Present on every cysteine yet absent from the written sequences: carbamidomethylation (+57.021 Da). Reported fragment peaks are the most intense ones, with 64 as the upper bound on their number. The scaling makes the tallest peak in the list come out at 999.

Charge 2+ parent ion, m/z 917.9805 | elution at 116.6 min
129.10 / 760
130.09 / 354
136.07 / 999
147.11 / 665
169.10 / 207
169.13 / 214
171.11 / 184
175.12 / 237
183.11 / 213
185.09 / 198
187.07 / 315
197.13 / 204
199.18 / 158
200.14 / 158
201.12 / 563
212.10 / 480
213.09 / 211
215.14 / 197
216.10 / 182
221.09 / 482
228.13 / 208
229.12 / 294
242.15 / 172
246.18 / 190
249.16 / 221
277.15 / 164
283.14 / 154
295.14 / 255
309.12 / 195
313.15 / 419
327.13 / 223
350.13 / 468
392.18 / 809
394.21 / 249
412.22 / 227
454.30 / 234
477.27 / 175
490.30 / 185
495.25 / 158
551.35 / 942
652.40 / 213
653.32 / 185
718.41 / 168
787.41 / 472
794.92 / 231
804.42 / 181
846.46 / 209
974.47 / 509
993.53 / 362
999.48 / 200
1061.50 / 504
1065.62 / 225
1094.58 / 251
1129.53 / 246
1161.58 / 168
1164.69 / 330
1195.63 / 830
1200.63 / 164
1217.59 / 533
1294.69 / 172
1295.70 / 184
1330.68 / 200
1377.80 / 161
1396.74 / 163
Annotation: 175.12 is y1; 201.12 is a2; 229.12 is b2; 490.30 is y4; 718.41 is y6; 794.92 is y14-H2O^2+; 846.46 is y7; 993.53 is y8; 1094.58 is y9; 1195.63 is y10; 1294.69 is y11; 1295.70 is y11 13C
Candidate: EVPNTVTTFQLDITTR [very strong, 99%]
Modified residues: none
Molecular formula: C80H131N21O28
Calculated monoisotopic mass: 1833.9472 Da
Matched intensity: 19%
Cleavages seen: 9 of 15
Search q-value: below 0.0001
From protein: NADH dehydrogenase [ubiquinone] 1 alpha subcomplex subunit 6 (NDUFA6, A0A0F6MWZ3)
Taxon: Sparus aurata
Measured neutral mass: 1833.946 Da

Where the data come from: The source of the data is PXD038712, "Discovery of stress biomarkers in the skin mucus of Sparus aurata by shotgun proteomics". The material is from Sparus aurata. Sample conditions: material: skin mucus; treatment: hypoxia. Proteins were cut into peptides with trypsin. Measured on Q Exactive.